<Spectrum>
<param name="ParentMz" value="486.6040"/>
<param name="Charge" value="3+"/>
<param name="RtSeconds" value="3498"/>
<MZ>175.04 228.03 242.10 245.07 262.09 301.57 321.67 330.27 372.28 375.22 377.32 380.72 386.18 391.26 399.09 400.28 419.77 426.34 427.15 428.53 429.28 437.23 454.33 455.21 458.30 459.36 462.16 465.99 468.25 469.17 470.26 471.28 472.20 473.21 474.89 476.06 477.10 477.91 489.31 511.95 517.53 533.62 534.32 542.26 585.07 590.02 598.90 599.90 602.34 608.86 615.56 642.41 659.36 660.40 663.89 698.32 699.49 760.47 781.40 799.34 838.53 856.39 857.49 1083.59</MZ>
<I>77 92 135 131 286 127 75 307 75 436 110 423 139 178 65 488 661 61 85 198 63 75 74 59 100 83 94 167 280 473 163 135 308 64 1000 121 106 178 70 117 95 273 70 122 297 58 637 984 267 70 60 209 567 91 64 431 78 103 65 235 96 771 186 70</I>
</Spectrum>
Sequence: LQDLDLTGLNISR (confident)
Elemental formula: C62H108N18O22; Monoisotopic mass: 1456.7886 Da; Explained intensity: 63%; Bond coverage: 9 of 12; Residues the ladder does not order: L1-Q2, D3-D5
Labelled peaks:
175.04: y1
242.10: b2
245.07: y2-17 or y4^2+
262.09: y2
301.57: y5^2+
330.27: y6^2+
375.22: y3
380.72: y7^2+
391.26: b7-18^2+
400.28: b7^2+
419.77: b8-18^2+
437.23: y8^2+
472.20: y4-17
473.21: y4-17 isotope
489.31: y4
542.26: b10^2+ or y10-18^2+
590.02: b11-18^2+
598.90: b11^2+
599.90: y11-18^2+
602.34: y5
608.86: y11^2+
642.41: b12^2+
659.36: y6
660.40: y6 isotope
663.89: y12-18^2+
698.32: b6
699.49: b6 isotope
760.47: y7
781.40: b7-18
799.34: b7
856.39: b8
857.49: b8 isotope

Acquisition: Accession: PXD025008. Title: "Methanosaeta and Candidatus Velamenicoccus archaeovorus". Experimental condition: run type: fraction series; organism: Methanosaeta and Candidatus Velamenicoccus archaeovorus (enrichment culture); material: cells; medium: methanogenic medium with limonene as carbon source; extract: 10 000 S pellet (10kS cells); fraction: gel slice 02. Cleaved with trypsin. How were the spectra acquired? On LTQ Orbitrap Velos, using CID. The fragment scans are low resolution (about ±0.5 m/z).